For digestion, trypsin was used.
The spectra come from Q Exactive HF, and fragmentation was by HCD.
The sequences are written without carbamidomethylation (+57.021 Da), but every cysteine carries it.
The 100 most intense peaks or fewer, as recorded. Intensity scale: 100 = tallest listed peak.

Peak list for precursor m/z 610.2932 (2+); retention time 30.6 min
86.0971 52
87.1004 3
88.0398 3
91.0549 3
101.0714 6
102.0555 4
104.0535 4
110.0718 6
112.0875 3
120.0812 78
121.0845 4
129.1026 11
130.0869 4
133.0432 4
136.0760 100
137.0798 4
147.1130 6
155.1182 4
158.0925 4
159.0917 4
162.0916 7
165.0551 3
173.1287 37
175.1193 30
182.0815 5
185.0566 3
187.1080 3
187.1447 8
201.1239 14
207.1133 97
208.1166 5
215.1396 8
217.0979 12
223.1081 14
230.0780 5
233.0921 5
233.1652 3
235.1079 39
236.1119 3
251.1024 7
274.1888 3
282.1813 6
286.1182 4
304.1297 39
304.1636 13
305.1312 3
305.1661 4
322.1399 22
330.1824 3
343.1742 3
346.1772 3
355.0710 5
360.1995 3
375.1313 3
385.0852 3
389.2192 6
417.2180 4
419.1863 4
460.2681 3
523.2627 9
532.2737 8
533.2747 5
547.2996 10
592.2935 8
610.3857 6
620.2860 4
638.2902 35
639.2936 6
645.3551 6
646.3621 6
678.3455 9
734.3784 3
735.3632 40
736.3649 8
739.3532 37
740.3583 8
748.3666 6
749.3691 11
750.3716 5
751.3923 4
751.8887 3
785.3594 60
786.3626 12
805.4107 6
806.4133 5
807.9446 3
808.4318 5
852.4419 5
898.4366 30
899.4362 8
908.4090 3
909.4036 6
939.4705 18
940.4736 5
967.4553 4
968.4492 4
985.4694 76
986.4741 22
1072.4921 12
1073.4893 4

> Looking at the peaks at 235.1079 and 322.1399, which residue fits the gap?
The residue matching the gap of 87.0320 is serine (S), residue mass 87.0320.

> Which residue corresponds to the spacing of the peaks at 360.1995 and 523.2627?
A gap of 163.0632 fits tyrosine (Y), residue mass 163.0633.

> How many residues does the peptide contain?
Number of residues: 10.

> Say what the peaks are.
Imm-L/I at 86.0971; Imm-L/I iso1 at 87.1004; Imm-R-NH3 at 112.0875; Imm-F at 120.0812; Imm-F iso1 at 121.0845; Imm-Y at 136.0760; Imm-Y iso1 at 137.0798; y1-NH3+ at 158.0925; internal SL-CO at 173.1287; y1+ at 175.1193; internal SL at 201.1239; a2+ at 207.1133; a2+ iso1 at 208.1166; b2-H2O+ at 217.0979; internal YS-CO at 223.1081; internal YS-H2O at 233.0921; b2+ at 235.1079; b2+ iso1 at 236.1119; internal YS at 251.1024; b3-H2O+ at 304.1297; b3-H2O+ iso1 at 305.1312; b3+ at 322.1399; y3-NH3+ at 343.1742; y3+ at 360.1995; b4-H2O+ at 417.2180; y4+ at 523.2627; y5+ at 638.2902; y5+ iso1 at 639.2936; y6+ at 785.3594; y6+ iso1 at 786.3626; y7+ at 898.4366; y7+ iso1 at 899.4362; y8-H2O+ at 967.4553; y8+ at 985.4694; y8+ iso1 at 986.4741

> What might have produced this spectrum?
1. AYSLFS[Formyl]YNAR (probable)